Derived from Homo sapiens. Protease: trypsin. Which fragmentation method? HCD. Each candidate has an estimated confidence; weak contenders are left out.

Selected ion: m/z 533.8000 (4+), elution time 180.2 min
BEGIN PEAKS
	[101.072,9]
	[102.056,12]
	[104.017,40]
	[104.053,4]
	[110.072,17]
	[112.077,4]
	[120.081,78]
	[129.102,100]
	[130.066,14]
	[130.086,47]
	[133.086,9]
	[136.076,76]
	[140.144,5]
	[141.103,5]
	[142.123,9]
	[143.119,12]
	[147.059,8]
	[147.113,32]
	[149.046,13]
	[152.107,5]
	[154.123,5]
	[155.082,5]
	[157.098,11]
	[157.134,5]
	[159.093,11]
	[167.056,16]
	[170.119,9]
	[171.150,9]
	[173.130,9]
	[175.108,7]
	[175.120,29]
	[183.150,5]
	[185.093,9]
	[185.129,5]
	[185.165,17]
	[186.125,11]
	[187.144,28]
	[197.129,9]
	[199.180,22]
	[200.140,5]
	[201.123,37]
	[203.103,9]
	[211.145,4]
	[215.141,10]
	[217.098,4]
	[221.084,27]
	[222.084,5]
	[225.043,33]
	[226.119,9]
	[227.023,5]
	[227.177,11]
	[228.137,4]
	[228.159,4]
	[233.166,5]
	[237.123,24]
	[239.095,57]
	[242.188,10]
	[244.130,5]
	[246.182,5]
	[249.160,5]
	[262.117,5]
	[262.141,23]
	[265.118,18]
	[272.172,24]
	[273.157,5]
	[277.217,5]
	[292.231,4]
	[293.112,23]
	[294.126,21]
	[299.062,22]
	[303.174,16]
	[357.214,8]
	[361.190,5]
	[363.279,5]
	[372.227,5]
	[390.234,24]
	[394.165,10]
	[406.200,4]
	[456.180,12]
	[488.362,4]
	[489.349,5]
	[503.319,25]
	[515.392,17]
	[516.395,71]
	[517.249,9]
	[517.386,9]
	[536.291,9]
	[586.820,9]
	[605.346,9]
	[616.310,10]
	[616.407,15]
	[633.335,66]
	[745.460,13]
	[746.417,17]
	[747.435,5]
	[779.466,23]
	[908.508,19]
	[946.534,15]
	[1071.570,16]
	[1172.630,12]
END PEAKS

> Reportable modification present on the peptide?
No, there is none to report.

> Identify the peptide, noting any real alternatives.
{"SGKFNVLLTTYEYIIKDK": "high, 90%"}

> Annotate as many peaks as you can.
  102.056 imm E
  120.081 imm F
  129.102 y1-H2O
  130.086 y1-NH3
  136.076 imm Y
  147.113 y1
  244.130 y2-H2O
  262.141 y2
  273.157 b3
  357.214 int IKD
  372.227 y3-H2O
  390.234 y3
  406.200 int EYI
  456.180 int YEY
  503.319 y4
  517.249 b5-NH3
  536.291 y8++
  586.820 y9++
  616.310 b6-NH3
  616.407 y5
  633.335 b6
  746.417 b7
  779.466 y6
  908.508 y7
  1071.570 y8
  1172.630 y9

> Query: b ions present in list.
b3, b6 and b7.

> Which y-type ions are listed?
y1, y2, y3, y4, y5, y6, y7, y8 and y9.